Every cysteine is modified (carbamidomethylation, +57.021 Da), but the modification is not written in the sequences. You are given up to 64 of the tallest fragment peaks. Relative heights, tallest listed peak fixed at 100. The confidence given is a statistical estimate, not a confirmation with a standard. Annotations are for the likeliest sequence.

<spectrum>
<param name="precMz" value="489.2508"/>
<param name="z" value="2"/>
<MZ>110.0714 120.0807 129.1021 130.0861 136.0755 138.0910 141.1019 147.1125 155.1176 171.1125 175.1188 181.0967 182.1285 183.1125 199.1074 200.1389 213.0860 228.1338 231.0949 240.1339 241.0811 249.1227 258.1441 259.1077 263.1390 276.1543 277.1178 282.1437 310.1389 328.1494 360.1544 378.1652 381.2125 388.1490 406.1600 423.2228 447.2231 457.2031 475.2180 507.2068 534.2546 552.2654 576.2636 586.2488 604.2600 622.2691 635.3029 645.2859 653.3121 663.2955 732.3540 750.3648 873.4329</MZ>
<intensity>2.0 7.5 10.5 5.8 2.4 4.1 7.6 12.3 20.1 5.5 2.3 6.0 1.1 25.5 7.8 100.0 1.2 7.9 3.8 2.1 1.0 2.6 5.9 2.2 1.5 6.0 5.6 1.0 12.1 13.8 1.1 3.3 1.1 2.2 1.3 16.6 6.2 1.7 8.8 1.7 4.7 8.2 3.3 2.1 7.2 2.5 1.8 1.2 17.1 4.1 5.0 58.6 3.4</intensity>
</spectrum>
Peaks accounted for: 147.1125 y1 +K | 276.1543 y2 +E | 423.2228 y3 +F | 552.2654 y4 +E | 653.3121 y5 +T | 750.3648 y6 +P | 228.1338 b2 +NL | 129.1021 y1-H2O | 130.0861 y1-NH3 | 258.1441 y2-H2O | 534.2546 y4-H2O | 635.3029 y5-H2O | 732.3540 y6-H2O | 200.1389 a2 | 171.1125 int. PT-CO | 181.0967 int. PT-H2O | 199.1074 int. PT | 213.0860 int. TE-H2O | 231.0949 int. TE | 249.1227 int. EF-CO | 259.1077 int. EF-H2O | 277.1178 int. EF | 310.1389 int. PTE-H2O | 328.1494 int. PTE | 360.1544 int. TEF-H2O | 378.1652 int. TEF | 388.1490 int. EFE-H2O | 406.1600 int. EFE | 475.2180 int. PTEF | 507.2068 int. TEFE | 604.2600 int. PTEFE | 120.0807 imm F
Proposed sequence: NLPTEFEK - 99%
Mods: none
Chemical formula: C44H68N10O15
Theoretical neutral mass: 976.4866 Da
Mass error: +0.5 ppm
Intensity explained: 79%
Bond coverage: 6 of 7
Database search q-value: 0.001
Precursor neutral mass: 976.487 Da

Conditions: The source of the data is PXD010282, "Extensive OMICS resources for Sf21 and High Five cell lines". Organisms in this study: Spodoptera frugiperda and Trichoplusia ni. Conditions of this sample: strain: Sf21; material: cells; extract: tryptic peptides, high pH reversed-phase prefractionated; method: MaxQuant Andromeda peak list, HCD FTMS. Digestion enzyme: trypsin. Fragment m/z values are singly charged equivalents where a charge could be assigned, and as recorded otherwise.